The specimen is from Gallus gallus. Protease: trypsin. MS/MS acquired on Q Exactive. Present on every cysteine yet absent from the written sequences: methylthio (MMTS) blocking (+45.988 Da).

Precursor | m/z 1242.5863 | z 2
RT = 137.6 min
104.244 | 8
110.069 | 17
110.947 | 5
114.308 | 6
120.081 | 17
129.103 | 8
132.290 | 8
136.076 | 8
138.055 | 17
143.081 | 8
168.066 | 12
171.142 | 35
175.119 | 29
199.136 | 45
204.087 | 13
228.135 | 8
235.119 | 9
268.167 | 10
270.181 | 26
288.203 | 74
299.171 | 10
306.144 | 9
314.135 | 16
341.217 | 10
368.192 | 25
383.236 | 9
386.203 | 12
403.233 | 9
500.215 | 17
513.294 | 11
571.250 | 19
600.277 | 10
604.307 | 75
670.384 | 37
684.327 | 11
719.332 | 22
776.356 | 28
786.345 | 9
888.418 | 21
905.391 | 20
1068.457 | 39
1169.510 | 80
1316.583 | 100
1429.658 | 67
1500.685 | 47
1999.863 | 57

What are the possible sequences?
VVAAGSPTDWALFTYEGN(+0.98)SNDLR (prob. 95%)

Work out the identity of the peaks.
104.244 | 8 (unknown)
110.069 | 17 (unknown)
110.947 | 5 (unknown)
114.308 | 6 (unknown)
120.081 | 17 (immonium F)
129.103 | 8 (unknown)
132.290 | 8 (unknown)
136.076 | 8 (immonium Y)
138.055 | 17 (unknown)
143.081 | 8 (int AA)
168.066 | 12 (unknown)
171.142 | 35 (unknown)
175.119 | 29 (y(1))
199.136 | 45 (unknown)
204.087 | 13 (unknown)
228.135 | 8 (unknown)
235.119 | 9 (unknown)
268.167 | 10 (unknown)
270.181 | 26 (b(3))
288.203 | 74 (y(2))
299.171 | 10 (int VAAG)
306.144 | 9 (unknown)
314.135 | 16 (int PTD)
341.217 | 10 (b(4))
368.192 | 25 (unknown)
383.236 | 9 (unknown)
386.203 | 12 (y(3)-NH3)
403.233 | 9 (y(3))
500.215 | 17 (int PTDW)
513.294 | 11 (unknown)
571.250 | 19 (int PTDWA)
600.277 | 10 (unknown)
604.307 | 75 (y(5))
670.384 | 37 (unknown)
684.327 | 11 (unknown)
719.332 | 22 (y(6))
776.356 | 28 (y(7))
786.345 | 9 (unknown)
888.418 | 21 (unknown)
905.391 | 20 (y(8))
1068.457 | 39 (y(9))
1169.510 | 80 (y(10))
1316.583 | 100 (y(11))
1429.658 | 67 (y(12))
1500.685 | 47 (y(13))
1999.863 | 57 (unknown)

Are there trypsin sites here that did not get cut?
Zero.

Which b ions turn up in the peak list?
b3 and b4.

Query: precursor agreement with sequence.
The deviation from the calculated m/z of 1242.5875 is -1.0 ppm.